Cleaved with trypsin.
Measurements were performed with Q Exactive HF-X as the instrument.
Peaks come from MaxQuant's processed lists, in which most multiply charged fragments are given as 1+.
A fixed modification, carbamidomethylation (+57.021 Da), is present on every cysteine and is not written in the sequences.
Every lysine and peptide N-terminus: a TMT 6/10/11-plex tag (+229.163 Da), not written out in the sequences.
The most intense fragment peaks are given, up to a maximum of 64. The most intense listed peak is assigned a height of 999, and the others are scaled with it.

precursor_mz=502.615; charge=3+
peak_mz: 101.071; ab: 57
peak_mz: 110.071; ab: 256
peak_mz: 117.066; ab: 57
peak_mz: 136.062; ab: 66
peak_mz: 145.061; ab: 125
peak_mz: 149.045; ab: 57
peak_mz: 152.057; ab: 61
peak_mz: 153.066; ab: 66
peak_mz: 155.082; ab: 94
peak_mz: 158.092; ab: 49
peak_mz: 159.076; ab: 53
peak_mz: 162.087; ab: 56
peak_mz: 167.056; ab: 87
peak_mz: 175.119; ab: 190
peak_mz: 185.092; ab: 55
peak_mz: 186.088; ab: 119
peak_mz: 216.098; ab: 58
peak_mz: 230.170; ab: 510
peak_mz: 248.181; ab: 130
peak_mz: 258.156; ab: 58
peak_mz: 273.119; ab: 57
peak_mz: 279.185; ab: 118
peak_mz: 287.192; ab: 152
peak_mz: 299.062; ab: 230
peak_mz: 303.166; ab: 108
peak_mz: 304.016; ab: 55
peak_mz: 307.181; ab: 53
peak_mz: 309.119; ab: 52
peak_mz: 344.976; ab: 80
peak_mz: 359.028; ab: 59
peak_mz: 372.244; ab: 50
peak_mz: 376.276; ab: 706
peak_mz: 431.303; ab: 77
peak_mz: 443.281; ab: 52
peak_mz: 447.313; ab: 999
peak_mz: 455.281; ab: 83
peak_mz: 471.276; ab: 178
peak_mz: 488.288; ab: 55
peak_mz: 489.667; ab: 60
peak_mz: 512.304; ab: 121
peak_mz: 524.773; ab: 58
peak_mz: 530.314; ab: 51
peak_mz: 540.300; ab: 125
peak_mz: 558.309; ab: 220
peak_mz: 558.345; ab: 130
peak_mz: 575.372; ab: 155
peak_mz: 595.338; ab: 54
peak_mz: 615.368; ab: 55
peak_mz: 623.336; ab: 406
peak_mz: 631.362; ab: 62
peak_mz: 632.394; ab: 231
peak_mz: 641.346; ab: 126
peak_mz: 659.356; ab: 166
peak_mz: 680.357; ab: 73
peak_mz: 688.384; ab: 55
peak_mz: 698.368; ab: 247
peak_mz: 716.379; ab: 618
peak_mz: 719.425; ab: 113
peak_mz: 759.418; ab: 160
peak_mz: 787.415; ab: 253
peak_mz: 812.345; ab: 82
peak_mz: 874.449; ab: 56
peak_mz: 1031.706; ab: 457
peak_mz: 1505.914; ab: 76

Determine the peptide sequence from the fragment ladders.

Neutral mass 1504.823 Da (precursor m/z 502.615, 3+).

For the y series, read from the C-terminus and start from water plus a proton (19.018):
y1 376.276: +357.258 = K(+229.16)
y2 447.313: +71.037 = A
y3 575.372: +128.059 = Q
y4 632.394: +57.022 = G
y5 719.425: +87.031 = S
Mass difference, last y ion to MH+: 786.41 = an unassigned stretch

We read the b series from the N-terminus, starting from a proton (1.007):
b1 287.192: +286.185 = G with the terminal +229.16
b3 471.276: +184.084 = possibly P + S (order not shown)
b4 558.309: +87.033 = S
b5 659.356: +101.047 = T
b6 716.379: +57.023 = G
b7 787.415: +71.036 = A
b8 874.449: +87.034 = S

What the steps support is G[184.084 Da]STGASGQAK; they leave the rest open.

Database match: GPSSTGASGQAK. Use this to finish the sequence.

184.084 = PS (calculated 184.085)
Peptide mass: 1504.825 Da (calculated).

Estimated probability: 99%
Fragment assignments:
447.313  y2
376.276  y1
716.379  b6
230.170  cleaved tag
787.415  b7
698.368  b6-H2O
632.394  y4
558.309  b4
471.276  b3
659.356  b5
759.418  a7
575.372  y3
287.192  b1
558.345  y3-NH3
641.346  b5-H2O
145.061  internal SG
540.300  b4-H2O
186.088  internal GQ
719.425  y5
631.362  a5
216.098  internal GAS
117.066  internal SG-CO
273.119  internal SGQ
101.071  immonium Q
874.449  b8
185.092  internal PS
688.384  a6
615.368  y4-NH3
159.076  internal TG
443.281  a3
530.314  a4
158.092  internal GQ-CO